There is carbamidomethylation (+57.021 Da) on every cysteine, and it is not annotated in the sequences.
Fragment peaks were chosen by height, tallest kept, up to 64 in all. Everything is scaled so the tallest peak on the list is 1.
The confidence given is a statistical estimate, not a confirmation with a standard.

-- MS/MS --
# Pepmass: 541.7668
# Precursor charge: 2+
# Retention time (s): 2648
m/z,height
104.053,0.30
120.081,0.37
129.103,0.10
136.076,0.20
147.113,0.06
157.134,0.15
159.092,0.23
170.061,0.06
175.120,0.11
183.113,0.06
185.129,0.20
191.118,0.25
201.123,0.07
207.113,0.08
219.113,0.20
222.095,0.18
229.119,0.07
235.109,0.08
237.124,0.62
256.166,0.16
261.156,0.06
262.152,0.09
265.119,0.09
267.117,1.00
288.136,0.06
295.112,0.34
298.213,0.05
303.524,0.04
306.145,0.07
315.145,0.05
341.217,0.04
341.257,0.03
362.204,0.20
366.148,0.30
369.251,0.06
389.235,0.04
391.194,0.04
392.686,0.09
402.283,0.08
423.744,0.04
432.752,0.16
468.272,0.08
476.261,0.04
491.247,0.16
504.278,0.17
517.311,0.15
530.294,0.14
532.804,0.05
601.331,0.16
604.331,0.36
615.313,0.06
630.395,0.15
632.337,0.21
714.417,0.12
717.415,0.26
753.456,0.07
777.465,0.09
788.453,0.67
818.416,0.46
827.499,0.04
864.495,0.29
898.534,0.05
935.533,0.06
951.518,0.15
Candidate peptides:
- TYWQLESR (confidence 0.99)
Mods: none
Chemical formula: C49H71N13O15
Calculated monoisotopic mass: 1081.5193 Da
Explained intensity: 23%
Precursor neutral mass: 1081.519 Da
Order not fixed by the main ion series: none
Fragment ions: 136.076 imm(Y), 159.092 imm(W), 175.120 y(1), 237.124 a(2), 262.152 y(2), 265.119 b(2), 391.194 y(3), 491.247 y(7) 2+, 504.278 y(4), 615.313 y(5)-NH3, 632.337 y(5), 818.416 y(6)
Probable co-eluting peptide: FASFIDKVR [z=2] - 219.113 b(2), 306.145 b(3), 402.283 y(3), 517.311 y(4), 630.395 y(5), 777.465 y(6), 864.495 y(7), 935.533 y(8)

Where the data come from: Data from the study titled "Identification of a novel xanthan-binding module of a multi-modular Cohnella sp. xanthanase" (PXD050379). The origin of the sample is Cohnella sp. The sample: strain: 56 VKM B-36720; genome: JAZDQE000000000; material: culture supernatant (secretome); extract: in-gel tryptic digest. Peptides were produced with trypsin as the protease. The spectra come from Q Exactive HF, and fragmentation was by HCD.